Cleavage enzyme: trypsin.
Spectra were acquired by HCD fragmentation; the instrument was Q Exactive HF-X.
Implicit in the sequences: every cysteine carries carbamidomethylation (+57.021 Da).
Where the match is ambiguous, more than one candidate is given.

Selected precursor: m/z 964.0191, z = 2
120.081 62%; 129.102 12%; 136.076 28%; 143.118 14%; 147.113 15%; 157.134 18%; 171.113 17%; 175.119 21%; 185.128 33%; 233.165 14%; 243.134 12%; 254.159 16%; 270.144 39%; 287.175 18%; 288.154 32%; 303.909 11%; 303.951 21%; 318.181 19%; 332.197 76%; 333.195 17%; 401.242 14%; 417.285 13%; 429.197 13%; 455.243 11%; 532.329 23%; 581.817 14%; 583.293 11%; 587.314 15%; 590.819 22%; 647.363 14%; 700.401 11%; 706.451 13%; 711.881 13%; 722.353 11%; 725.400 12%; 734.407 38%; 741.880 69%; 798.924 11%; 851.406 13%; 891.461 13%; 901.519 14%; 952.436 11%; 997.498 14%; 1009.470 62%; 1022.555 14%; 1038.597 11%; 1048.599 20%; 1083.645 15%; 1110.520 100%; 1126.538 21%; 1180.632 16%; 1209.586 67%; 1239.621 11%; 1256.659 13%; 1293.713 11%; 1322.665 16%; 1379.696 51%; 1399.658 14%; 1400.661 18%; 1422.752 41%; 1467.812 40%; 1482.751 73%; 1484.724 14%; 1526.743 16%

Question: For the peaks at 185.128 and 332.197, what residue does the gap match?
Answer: A difference of 147.069 is observed; it matches phenylalanine (F), residue mass 147.068.

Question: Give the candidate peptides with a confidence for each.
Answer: LAFIPESMHNALAPIFR (0.99)

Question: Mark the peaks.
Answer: 120.081 is imm(F), 157.134 is a2, 175.119 is y1, 185.128 is b2, 332.197 is b3, 532.329 is y4, 741.880 is y13++, 901.519 is y8, 1239.621 is y11-NH3, 1256.659 is y11, 1482.751 is y13

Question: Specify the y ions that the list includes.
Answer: y1, y4, y8, y11 and y13.

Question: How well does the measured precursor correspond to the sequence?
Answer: The mass error is +2.6 ppm, as the calculated m/z is 964.0166.

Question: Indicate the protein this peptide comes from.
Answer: Galactoside alpha-(1,2)-fucosyltransferase 2 (Fut2, Q9JL27), residues 96 to 112.

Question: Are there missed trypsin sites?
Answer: Missed sites: 0.